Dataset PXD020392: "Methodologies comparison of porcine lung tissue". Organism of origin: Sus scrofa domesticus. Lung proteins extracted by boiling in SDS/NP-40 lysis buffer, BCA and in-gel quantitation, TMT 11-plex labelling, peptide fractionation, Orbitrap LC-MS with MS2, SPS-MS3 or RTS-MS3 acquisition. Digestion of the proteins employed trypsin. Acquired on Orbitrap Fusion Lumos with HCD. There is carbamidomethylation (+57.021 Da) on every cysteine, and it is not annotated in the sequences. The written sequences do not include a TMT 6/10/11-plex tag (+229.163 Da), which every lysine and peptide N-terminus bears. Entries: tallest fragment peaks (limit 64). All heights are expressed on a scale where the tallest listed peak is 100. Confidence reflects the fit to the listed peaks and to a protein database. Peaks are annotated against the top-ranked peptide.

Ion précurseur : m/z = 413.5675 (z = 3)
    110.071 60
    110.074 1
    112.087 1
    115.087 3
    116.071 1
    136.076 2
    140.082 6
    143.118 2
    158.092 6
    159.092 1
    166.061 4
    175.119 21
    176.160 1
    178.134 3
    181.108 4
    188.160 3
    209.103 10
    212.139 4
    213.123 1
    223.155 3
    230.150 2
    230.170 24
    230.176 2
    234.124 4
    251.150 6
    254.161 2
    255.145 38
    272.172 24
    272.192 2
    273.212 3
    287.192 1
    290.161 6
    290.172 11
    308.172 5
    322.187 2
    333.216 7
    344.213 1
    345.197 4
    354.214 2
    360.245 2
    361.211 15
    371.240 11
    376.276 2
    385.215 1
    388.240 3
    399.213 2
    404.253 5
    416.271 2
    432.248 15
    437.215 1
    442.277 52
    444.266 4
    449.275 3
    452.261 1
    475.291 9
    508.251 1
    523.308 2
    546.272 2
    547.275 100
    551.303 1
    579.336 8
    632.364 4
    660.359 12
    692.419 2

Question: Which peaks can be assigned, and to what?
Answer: 110.071 -> H immonium, 112.087 -> R-17 immonium, 158.092 -> y1-17, 175.119 -> y1, 181.108 -> internal-HA-28, 209.103 -> internal-HA, 223.155 -> internal-LH-28, 230.170 -> intact tag, 251.150 -> internal-LH, 254.161 -> y2-18, 255.145 -> y2-17, 272.172 -> y2, 290.172 -> y5^2, 308.172 -> internal-HAV, 322.187 -> internal-LHA, 333.216 -> a1, 354.214 -> y3-17, 361.211 -> b1, 371.240 -> y3, 399.213 -> b5^2, 404.253 -> a2, 432.248 -> b2, 437.215 -> internal-ADLH, 442.277 -> y4, 547.275 -> b3, 579.336 -> y5, 632.364 -> a4, 660.359 -> b4, 692.419 -> y6

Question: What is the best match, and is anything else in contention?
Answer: MADLHAVPR
Chance of being right: 99%

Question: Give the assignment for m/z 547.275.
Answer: The peak at m/z 547.275 comes from b3, that is, the first 3 residues (MAD), charge 1+.

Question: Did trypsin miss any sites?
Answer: None were missed.

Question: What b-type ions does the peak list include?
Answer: b1, b2, b3, b4 and b5.

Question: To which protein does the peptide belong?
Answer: Dihydropyrimidinase-related protein 3 (A0A480J4N5), residues 602 to 610; the same sequence is also encoded elsewhere (other genes: 8).